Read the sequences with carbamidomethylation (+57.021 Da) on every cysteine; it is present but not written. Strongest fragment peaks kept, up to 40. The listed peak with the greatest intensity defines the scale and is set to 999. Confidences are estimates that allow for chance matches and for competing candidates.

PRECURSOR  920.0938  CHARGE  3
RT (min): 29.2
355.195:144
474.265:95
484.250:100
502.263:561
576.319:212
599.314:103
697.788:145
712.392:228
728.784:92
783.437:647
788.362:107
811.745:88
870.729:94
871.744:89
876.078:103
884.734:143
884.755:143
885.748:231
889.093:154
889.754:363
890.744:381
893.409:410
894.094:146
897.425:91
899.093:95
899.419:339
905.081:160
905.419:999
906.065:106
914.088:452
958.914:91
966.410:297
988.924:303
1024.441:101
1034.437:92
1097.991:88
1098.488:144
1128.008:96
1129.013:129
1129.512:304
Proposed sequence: APSVFPLAPCCGDTPSSTVTLGCLVK and an aluminium ion in place of three protons (+23.958 Da), position not fixed by the fragments
Probability correct: 40%
Next best: none
Annotation:
ion	m/z
b(8)	783.437
b(5)	502.263
precursor-H2O+++	914.088
y(21)++ iso1	1129.512
b(7)	712.392
y(5)	576.319
b(4)	355.195
y(21)++	1129.013
b(6)	599.314
b(5)-H2O	484.250
a(5)	474.265

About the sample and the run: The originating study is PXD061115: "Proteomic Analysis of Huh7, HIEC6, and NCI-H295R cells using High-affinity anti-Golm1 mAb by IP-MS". Origin (species): Homo sapiens. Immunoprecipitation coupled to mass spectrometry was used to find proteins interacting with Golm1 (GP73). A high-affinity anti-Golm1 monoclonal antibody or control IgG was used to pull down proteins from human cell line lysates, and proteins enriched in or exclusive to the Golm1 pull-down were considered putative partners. Sample conditions: strain: NCI-H295R; treatment: control IgG pull-down; extract: immunoprecipitation. The proteins underwent trypsin digestion. Instrument = Bruker Daltonics timsTOF series.